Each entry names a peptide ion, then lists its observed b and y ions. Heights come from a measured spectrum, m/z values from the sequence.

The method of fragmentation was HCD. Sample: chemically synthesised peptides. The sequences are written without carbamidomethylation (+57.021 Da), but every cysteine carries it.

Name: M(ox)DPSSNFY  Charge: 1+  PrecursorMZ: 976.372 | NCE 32
(263.070 m/z, 100) (b2)
(329.150 m/z, 29) (y2)
(360.122 m/z, 46) (b3)
(443.193 m/z, 8) (y3)
(447.154 m/z, 31) (b4)
(534.186 m/z, 15) (b5)
(648.229 m/z, 26) (b6)
(714.309 m/z, 77) (y6)
(795.298 m/z, 26) (b7)

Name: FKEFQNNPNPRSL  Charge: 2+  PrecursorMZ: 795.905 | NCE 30
(276.171 m/z, 49) (b2)
(405.213 m/z, 41) (b3)
(472.288 m/z, 64) (y4)
(552.282 m/z, 13) (b4)
(586.331 m/z, 16) (y5)
(683.383 m/z, 100) (y6)
(686.841 m/z, 12) (b11++)
(722.371 m/z, 38) (y12++)
(794.383 m/z, 17) (b6)
(797.426 m/z, 28) (y7)
(908.426 m/z, 19) (b7)
(911.469 m/z, 57) (y8)
(1039.528 m/z, 44) (y9)
(1119.522 m/z, 16) (b9)
(1186.596 m/z, 66) (y10)
(1315.639 m/z, 66) (y11)

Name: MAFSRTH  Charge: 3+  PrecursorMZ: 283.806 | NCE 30
(156.077 m/z, 41) (y1)
(207.116 m/z, 3) (y3++)
(250.632 m/z, 19) (y4++)
(257.124 m/z, 13) (y2)
(324.167 m/z, 22) (y5++)
(359.685 m/z, 4) (y6++)
(413.226 m/z, 8) (y3)
(500.258 m/z, 100) (y4)
(647.326 m/z, 32) (y5)

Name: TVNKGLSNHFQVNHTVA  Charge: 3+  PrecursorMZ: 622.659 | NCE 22
(189.123 m/z, 20) (y2)
(201.123 m/z, 60) (b2)
(476.254 m/z, 60) (b9++)
(549.788 m/z, 40) (b10++)
(613.817 m/z, 40) (b11++)
(712.357 m/z, 60) (y13++)
(788.903 m/z, 80) (b14++)
(833.426 m/z, 100) (y15++)
(839.426 m/z, 40) (b15++)

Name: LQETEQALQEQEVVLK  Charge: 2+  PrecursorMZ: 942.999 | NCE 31
(147.113 m/z, 29) (y1)
(242.150 m/z, 100) (b2)
(260.197 m/z, 39) (y2)
(359.265 m/z, 41) (y3)
(371.193 m/z, 38) (b3)
(458.334 m/z, 23) (y4)
(472.240 m/z, 11) (b4)
(587.376 m/z, 18) (y5)
(601.283 m/z, 9) (b5)
(715.435 m/z, 23) (y6)
(800.378 m/z, 9) (b7)
(844.477 m/z, 34) (y7)
(972.536 m/z, 42) (y8)
(1085.620 m/z, 59) (y9)
(1156.657 m/z, 53) (y10)
(1284.716 m/z, 27) (y11)
(1413.758 m/z, 14) (y12)
(1427.665 m/z, 13) (b12)
(1514.806 m/z, 25) (y13)
(1643.849 m/z, 26) (y14)

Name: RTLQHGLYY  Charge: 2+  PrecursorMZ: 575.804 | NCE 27
(182.081 m/z, 5) (y1)
(318.682 m/z, 10) (b5++)
(345.145 m/z, 32) (y2)
(347.193 m/z, 83) (b6++)
(371.240 m/z, 2) (b3)
(403.735 m/z, 100) (b7++)
(485.267 m/z, 76) (b8++)
(499.299 m/z, 15) (b4)
(515.250 m/z, 1) (y4)
(636.358 m/z, 21) (b5)
(652.309 m/z, 7) (y5)
(693.379 m/z, 13) (b6)
(806.463 m/z, 35) (b7)
(969.526 m/z, 5) (b8)

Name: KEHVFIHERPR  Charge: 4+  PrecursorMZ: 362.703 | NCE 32
(175.119 m/z, 18) (y1)
(198.106 m/z, 2) (b3++)
(214.640 m/z, 4) (y3++)
(232.130 m/z, 4) (y5+++)
(258.145 m/z, 4) (b2)
(272.172 m/z, 22) (y2)
(279.161 m/z, 6) (y4++)
(318.847 m/z, 1) (y7+++)
(347.691 m/z, 72) (y5++)
(395.204 m/z, 16) (b3)
(397.556 m/z, 15) (y9+++)
(404.233 m/z, 58) (y6++)
(428.273 m/z, 11) (y3)
(440.570 m/z, 2) (y10+++)
(477.767 m/z, 100) (y7++)
(494.272 m/z, 3) (b4)
(527.301 m/z, 46) (y8++)
(557.315 m/z, 11) (y4)
(595.831 m/z, 1) (y9++)
(641.341 m/z, 1) (b5)
(694.374 m/z, 14) (y5)
(807.458 m/z, 2) (y6)

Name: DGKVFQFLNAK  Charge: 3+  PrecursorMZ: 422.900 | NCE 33
(147.113 m/z, 100) (y1)
(173.056 m/z, 5) (b2)
(218.150 m/z, 56) (y2)
(301.151 m/z, 30) (b3)
(332.193 m/z, 84) (y3)
(400.219 m/z, 59) (b4)
(445.277 m/z, 88) (y4)
(547.287 m/z, 38) (b5)
(592.345 m/z, 85) (y5)
(675.346 m/z, 14) (b6)
(822.414 m/z, 4) (b7)
(867.472 m/z, 5) (y7)